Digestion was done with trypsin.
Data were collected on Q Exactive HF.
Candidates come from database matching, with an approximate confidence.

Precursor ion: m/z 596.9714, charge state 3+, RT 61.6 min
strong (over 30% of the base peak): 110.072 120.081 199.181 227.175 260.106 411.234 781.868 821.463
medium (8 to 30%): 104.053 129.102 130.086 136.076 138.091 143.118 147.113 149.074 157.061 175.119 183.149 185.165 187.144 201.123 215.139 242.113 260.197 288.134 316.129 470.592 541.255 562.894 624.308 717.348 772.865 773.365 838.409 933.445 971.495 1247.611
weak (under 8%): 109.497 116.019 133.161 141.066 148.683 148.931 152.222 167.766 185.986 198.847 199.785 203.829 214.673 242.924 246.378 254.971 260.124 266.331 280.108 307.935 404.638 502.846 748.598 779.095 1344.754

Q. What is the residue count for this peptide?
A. Residues: 14.

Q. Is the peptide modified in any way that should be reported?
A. Modifications to report: none.

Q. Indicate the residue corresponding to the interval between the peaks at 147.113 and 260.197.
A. The gap equals 113.084 and corresponds to leucine or isoleucine (L/I), which has a residue mass of 113.084.

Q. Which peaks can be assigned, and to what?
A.
147.113	y1 +K
260.197	y2 +I
971.495	y8
1247.611	y10 +FE
624.308	y10++
717.348	y11++ +W
781.868	y12++ +E
838.409	y13++ +I
227.175	b2 +LI
129.102	y1-H2O
130.086	y1-NH3
772.865	y12-H2O++
199.181	a2
288.134	int(EW-CO)
316.129	int(EW)
104.053	imm. M
110.072	imm. H
120.081	imm. F
773.365	y12-H2O++ isotope

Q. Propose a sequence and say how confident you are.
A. LIEWFEEMKEHGIK
Conf.: very high

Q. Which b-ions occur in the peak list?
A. b2.

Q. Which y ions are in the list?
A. y1, y2, y8, y10, y11, y12 and y13.